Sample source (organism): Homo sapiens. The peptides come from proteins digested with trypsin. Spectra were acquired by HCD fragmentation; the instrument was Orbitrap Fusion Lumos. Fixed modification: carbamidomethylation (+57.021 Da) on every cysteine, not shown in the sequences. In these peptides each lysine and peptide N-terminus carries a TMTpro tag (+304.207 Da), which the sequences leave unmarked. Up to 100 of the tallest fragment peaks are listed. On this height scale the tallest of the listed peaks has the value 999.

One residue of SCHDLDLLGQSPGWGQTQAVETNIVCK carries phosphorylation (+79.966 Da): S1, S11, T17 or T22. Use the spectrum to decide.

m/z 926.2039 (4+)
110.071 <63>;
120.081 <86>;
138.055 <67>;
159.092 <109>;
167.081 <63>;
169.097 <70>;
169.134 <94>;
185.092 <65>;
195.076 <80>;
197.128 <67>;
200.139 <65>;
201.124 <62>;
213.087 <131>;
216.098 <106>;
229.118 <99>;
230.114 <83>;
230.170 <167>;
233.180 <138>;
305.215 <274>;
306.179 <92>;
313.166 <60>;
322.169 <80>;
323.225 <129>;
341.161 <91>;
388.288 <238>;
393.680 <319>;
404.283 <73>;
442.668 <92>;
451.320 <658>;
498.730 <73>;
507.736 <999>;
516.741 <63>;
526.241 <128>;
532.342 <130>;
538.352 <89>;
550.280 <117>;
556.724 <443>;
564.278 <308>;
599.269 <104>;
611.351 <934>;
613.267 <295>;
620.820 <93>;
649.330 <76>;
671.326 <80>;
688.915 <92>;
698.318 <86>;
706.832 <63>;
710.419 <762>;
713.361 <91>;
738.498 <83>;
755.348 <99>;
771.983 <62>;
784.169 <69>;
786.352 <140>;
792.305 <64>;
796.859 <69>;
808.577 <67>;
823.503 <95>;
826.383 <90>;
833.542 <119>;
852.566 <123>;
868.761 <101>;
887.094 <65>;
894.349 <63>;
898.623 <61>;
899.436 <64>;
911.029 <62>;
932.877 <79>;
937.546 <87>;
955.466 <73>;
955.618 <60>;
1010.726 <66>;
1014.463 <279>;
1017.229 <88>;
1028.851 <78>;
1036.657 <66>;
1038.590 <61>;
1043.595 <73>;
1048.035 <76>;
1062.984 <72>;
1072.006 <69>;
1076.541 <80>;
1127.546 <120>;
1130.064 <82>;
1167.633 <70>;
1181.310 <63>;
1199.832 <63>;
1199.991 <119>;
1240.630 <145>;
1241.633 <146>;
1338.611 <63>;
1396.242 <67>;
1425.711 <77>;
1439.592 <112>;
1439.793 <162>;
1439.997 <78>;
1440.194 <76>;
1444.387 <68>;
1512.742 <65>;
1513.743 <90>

The site is S1, and the peptide is written S[Phospho]CHDLDLLGQSPGWGQTQAVETNIVCK. It is S1, and not S11, that fits b4++ at 442.668, b6++ at 556.724 and b7++ at 613.267. b4++ at 442.668, b6++ at 556.724 and b7++ at 613.267 will fit S1 but will not fit T17. For b4++ at 442.668, b6++ at 556.724 and b7++ at 613.267, S1 gives a match and placement on T22 gives none.

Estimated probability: 99%
Fragment matches:
| m/z | ion |
|---|---|
| 451.32 | y1 |
| 611.35 | y2 |
| 306.18 | y2++ |
| 710.42 | y3 |
| 823.50 | y4 |
| 937.55 | y5 |
| 1038.59 | y6 |
| 1167.63 | y7 |
| 442.67 | b4++ |
| 556.72 | b6++ |
| 613.27 | b7++ |
| 1338.61 | b8 |
| 698.32 | b9++ |
| 671.33 | b3-H3PO4 |
| 786.35 | b4-H3PO4 |
| 393.68 | b4-H3PO4++ |
| 899.44 | b5-H3PO4 |
| 1014.46 | b6-H3PO4 |
| 507.74 | b6-H3PO4++ |
| 1127.55 | b7-H3PO4 |
| 564.28 | b7-H3PO4++ |
| 1240.63 | b8-H3PO4 |
| 620.82 | b8-H3PO4++ |
| 649.33 | b9-H3PO4++ |
| 1425.71 | b10-H3PO4 |
| 713.36 | b10-H3PO4++ |
| 1512.74 | b11-H3PO4 |
| 796.86 | b11-H2O++ |
| 955.47 | b15-H3PO4++ |
| 167.08 | int(SP-H2O) |
| 185.09 | int(SP) |
| 201.12 | int(DL-CO) |
| 216.10 | int(QS) |
| 229.12 | int(DL) |
| 230.11 | int(QT) |
| 341.16 | int(PGW) |
| 526.24 | int(PGWGQ) |
| 110.07 | imm(H) |
| 159.09 | imm(W) |
| 305.22 | tag ion |
| 1241.63 | b8-H3PO4 M+1 |
| 1513.74 | b11-H3PO4 M+1 |